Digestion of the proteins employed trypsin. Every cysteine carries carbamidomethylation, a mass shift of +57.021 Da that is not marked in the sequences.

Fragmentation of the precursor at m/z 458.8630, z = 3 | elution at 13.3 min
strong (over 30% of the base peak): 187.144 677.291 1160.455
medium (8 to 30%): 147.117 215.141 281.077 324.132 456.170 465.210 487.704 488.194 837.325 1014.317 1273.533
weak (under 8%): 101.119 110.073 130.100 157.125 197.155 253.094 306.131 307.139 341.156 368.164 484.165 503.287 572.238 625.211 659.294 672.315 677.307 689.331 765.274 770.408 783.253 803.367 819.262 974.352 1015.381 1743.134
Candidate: TIADHCPDSACK 99%
Modified residues: only the fixed ones
Theoretical neutral mass: 1373.5704 Da
Error: -2.3 ppm
Matched intensity: 70%
Bond coverage: 7 of 11
Measured neutral mass: 1373.567 Da
Peaks accounted for: {"1160.455": "y10", "187.144": "a2", "677.291": "y6", "837.325": "y7", "324.132": "int ADH", "1273.533": "y11", "215.141": "b2", "465.210": "y4", "487.704": "y8(2+)", "659.294": "y6-H2O", "110.073": "imm. H", "253.094": "int DH", "484.165": "int ADHC", "307.139": "y2"}